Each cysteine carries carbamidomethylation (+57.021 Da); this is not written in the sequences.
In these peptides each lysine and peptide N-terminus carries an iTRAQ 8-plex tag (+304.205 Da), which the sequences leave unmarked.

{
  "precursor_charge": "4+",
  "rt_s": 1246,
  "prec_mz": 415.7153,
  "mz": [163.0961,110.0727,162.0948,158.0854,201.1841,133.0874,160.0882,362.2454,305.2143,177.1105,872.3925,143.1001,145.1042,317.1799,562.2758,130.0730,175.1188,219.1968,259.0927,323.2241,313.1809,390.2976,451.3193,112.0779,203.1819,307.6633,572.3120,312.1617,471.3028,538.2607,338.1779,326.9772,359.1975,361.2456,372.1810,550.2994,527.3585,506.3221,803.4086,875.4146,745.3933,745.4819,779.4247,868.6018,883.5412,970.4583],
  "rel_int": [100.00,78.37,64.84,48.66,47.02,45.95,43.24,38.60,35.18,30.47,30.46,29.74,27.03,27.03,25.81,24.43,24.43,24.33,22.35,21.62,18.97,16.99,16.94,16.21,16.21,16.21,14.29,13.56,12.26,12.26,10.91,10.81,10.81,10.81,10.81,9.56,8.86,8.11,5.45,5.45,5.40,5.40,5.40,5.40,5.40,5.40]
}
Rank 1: GHDEELISHYR
P(correct): 98%
Modifications: only the fixed ones
Formula: C65[13C]7H110N21[15N]O23
Calculated monoisotopic mass: 1658.8319 Da
Mass error: +0.1 ppm
Matched intensity: 20%
Protein: ubiquitinyl hydrolase 1 (USP25, A0ABI7WIS7)
Location: 986-996
Protein's organism: Felis catus
Precursor neutral mass: 1658.832 Da
Order not fixed by the main ion series: G1-D3, S8-H9
Fragment assignments:
| m/z | ion |
|---|---|
| 110.07 | H immonium |
| 175.12 | y1 |
| 307.66 | b3^2 |
| 338.18 | y2 |
| 372.18 | b4^2 |
| 471.30 | a2 |
| 562.28 | y4 |
| 872.39 | b5 |

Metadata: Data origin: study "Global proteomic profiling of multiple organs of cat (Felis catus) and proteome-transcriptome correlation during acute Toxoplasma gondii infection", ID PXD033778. Organism of origin: Felis catus. The sample: time: 7 days post-infection. enzyme=trypsin. Instrument for these spectra: TripleTOF 5600.